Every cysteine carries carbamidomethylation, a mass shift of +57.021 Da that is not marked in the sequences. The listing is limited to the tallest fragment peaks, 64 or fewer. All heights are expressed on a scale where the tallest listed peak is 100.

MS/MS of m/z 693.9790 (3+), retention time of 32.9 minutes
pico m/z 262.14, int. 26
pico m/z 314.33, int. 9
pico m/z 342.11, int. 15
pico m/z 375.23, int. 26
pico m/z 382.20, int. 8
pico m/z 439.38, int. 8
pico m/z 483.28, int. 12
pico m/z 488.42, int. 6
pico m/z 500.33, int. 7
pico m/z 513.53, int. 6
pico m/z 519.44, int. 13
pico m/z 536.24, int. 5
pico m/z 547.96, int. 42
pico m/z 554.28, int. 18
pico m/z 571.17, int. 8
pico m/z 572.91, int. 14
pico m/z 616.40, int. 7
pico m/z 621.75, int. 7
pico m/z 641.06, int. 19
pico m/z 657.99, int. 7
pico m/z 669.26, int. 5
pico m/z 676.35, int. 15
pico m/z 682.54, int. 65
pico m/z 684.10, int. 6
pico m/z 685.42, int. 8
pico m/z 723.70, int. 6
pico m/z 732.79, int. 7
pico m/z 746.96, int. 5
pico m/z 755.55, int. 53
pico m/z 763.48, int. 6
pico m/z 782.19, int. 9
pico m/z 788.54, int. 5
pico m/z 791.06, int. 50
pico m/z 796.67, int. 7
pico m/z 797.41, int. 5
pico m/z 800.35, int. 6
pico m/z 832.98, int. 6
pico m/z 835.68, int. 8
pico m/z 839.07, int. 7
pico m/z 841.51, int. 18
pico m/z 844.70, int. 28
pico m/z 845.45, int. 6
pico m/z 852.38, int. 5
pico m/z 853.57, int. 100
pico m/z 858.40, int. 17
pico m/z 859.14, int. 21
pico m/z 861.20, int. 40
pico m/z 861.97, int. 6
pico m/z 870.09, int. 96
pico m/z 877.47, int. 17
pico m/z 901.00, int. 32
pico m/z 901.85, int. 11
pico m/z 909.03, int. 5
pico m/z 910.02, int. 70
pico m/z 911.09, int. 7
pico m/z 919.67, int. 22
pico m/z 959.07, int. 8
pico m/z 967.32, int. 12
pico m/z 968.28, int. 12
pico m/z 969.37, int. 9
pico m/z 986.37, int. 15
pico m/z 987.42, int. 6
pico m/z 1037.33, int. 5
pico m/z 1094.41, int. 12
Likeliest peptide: AGNVGTADNWGCNM[Oxidation]QIIDK (99%)
Error: +0.1 ppm
Explained intensity: 65%
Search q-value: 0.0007
Measured neutral mass: 2078.915 Da
Cleavage: one end was not made by the enzyme
Stretches of unproven order: A1-N3, D8-N9, D18-K19
Peak labels:
262.14	y2 +DK
375.23	y3 +I
488.42	y4 +I
616.40	y5 +Q
763.48	y6 +M[Oxidation]
877.47	y7 +N
439.38	y7 2+
1037.33	y8 +C
519.44	y8 2+
1094.41	y9 +G
547.96	y9 2+
641.06	y10 2+ +W
755.55	y12 2+ +DN
791.06	y13 2+ +A
841.51	y14 2+ +T
870.09	y15 2+ +G
919.67	y16 2+ +V
342.11	b4
500.33	b6 +GT
571.17	b7 +A
800.35	b9 +DN
986.37	b10 +W
732.79	b14 2+
853.57	b16 2+ +QI
910.02	b17 2+ +I
483.28	b6-NH3
554.28	b7-NH3
669.26	b8-NH3
901.00	b17-H2O 2+
987.42	b10 13C

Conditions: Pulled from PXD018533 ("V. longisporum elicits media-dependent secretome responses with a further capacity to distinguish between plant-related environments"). The analysed material came from Verticillium longisporum. Sample conditions: strain: Vl43; material: culture supernatant (exoproteome); medium: simulated xylem medium; time: 4 days in test medium after 4 days pre-culture. Protein digestion was performed with trypsin. Spectra were acquired by CID fragmentation; the instrument was LTQ Orbitrap Velos. Fragments were measured at unit resolution, so match them within 0.5 m/z.